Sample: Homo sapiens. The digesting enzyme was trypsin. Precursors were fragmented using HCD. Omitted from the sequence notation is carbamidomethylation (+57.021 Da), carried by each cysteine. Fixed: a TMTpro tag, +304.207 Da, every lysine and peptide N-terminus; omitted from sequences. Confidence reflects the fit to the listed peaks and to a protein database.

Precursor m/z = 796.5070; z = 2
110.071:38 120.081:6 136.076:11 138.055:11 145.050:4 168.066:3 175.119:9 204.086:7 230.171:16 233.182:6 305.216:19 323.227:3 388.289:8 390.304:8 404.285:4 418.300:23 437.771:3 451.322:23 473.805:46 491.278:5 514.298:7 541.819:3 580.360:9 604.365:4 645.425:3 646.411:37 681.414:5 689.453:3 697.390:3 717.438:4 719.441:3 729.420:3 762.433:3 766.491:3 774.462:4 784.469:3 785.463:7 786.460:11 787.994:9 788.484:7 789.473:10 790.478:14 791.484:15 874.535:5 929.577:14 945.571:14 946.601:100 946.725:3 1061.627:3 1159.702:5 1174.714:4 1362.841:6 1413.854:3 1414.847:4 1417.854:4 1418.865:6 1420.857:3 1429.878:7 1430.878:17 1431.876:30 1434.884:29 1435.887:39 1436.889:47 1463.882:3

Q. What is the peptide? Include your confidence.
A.
1. LLDPIREK (good, 95%)

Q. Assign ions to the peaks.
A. intact tag at 305.216, a1 at 390.304, b1 at 418.300, y1 at 451.322, y5²⁺ at 473.805, y2 at 580.360, b3 at 646.411, y3-NH3 at 719.441, p-NH3²⁺ at 787.994, y5-NH3 at 929.577, y5 at 946.601, y6 at 1061.627, y7 at 1174.714

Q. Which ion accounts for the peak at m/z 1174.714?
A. The m/z 1174.714 peak is y7, meaning the last 7 residues (LDPIREK), charge 1+.

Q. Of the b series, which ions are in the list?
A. b1 and b3.

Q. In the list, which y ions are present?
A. y1, y2, y5, y6 and y7.

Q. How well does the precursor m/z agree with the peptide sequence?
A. The theoretical m/z is 796.5050, which gives an error of +2.5 ppm.